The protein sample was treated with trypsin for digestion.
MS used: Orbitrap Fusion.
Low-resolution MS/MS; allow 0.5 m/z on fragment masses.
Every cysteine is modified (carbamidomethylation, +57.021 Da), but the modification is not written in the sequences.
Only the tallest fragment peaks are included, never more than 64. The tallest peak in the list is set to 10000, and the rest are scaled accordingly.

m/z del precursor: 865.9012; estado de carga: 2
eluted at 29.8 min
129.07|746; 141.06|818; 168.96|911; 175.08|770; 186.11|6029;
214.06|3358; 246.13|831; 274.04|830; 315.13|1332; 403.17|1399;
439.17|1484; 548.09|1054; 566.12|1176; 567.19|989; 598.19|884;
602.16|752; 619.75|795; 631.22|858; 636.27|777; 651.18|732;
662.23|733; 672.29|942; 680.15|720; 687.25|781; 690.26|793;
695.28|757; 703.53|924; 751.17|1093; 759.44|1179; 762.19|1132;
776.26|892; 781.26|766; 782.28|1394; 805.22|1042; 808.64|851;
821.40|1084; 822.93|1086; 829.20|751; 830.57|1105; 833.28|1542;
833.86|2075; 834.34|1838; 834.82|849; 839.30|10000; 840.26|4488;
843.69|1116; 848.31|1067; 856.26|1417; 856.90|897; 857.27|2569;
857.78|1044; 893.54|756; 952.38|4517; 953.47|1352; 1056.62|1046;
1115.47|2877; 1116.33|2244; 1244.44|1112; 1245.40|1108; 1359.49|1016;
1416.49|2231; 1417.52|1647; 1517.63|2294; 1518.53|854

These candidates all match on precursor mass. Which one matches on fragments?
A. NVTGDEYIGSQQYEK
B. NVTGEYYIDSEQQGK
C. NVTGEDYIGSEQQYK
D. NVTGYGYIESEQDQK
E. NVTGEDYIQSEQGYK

A = NVTGDEYIGSQQYEK.

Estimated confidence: 0.99
Annotation: [(129.07, "y1-H2O"), (186.11, "a2"), (214.06, "b2"), (315.13, "b3"), (439.17, "y3"), (567.19, "y4"), (598.19, "b6-H2O"), (680.15, "y11++"), (695.28, "y5"), (759.44, "y13++"), (762.19, "b7-NH3"), (782.28, "y6"), (821.40, "y7-H2O"), (839.30, "y7"), (840.26, "y7 iso1"), (856.90, "precursor-H2O++"), (952.38, "y8"), (953.47, "y8 iso1"), (1115.47, "y9"), (1116.33, "y9 iso1"), (1244.44, "y10"), (1359.49, "y11"), (1416.49, "y12"), (1417.52, "y12 iso1"), (1517.63, "y13"), (1518.53, "y13 iso1")]